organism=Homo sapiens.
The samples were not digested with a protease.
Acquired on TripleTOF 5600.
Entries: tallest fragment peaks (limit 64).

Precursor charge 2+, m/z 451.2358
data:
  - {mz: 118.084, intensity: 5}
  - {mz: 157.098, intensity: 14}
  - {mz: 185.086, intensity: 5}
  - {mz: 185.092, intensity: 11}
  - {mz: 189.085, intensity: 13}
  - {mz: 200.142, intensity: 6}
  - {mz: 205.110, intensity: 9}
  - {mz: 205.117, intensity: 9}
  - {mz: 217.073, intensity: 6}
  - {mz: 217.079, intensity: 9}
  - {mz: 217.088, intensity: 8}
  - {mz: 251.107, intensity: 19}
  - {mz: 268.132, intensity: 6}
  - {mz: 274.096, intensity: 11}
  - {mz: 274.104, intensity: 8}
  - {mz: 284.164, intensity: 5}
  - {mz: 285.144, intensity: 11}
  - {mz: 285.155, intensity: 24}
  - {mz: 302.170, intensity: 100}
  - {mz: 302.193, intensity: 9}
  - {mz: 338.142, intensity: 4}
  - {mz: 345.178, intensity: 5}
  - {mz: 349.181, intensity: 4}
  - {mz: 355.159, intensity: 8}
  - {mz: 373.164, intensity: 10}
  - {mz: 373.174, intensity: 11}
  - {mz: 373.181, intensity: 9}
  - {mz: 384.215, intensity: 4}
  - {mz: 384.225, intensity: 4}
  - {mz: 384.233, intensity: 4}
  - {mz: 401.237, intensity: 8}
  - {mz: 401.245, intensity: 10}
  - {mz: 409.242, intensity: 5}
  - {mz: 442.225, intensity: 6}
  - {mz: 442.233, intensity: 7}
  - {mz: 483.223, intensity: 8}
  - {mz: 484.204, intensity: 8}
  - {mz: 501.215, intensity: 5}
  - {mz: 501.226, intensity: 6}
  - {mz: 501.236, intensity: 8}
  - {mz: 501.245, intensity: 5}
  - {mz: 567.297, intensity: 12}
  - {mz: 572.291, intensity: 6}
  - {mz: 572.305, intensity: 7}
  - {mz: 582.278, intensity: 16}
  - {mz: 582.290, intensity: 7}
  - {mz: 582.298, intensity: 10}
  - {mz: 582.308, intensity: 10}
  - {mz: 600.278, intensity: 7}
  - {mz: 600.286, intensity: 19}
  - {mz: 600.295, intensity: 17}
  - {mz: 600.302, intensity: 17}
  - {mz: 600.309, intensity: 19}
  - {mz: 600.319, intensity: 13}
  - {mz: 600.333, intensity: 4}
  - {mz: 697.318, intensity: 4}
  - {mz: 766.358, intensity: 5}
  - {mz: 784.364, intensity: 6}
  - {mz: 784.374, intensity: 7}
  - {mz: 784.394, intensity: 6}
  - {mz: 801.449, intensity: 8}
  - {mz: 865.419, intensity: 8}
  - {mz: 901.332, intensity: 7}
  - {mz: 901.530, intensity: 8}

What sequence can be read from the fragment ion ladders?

Precursor at m/z 451.2358 and 2+, hence neutral mass 900.457 Da.

Here is the y series, read from the C-terminus and starting from water plus a proton (19.018):
y1 118.084: +99.066 = V
y2 205.117: +87.033 = S
y3 302.170: +97.053 = P
y4 401.237: +99.067 = V
Difference between MH+ and the last y ion: 500.23 = a stretch that the mass alone does not identify

b series from the N-terminal end, starting value H+ (1.007):
b2 217.079: +216.072 = a gap consistent with D + T, or E + S
b3 274.104: +57.025 = G
b4 373.174: +99.070 = V
b5 501.226: +128.052 = Q
b6 600.302: +99.076 = V
b8 784.374: +184.072 = a gap consistent with P + S
From the last b ion up to MH+ less water: 99.08 = V

Sequence with mass gaps: [216.072 Da]GVQVPSV.

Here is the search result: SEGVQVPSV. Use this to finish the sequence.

216.072 = SE (calculated 216.075)
Calculated mass 900.455 Da; observed 900.457 Da.

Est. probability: 0.98
Ion assignments: {"y1": 118.084, "a2": 189.085, "y2": 205.117, "b2": 217.079, "b3": 274.104, "y3-H2O": 284.164, "internal GVQ": 285.155, "y3": 302.170, "b4-H2O": 355.159, "b4": 373.174, "internal GVQV": 384.225, "y4": 401.237, "parent-H2O^2": 442.233, "b5-H2O": 483.223, "b5-NH3": 484.204, "b5": 501.226, "b6-H2O": 582.290, "b6": 600.302, "b8-H2O": 766.358, "b8": 784.374}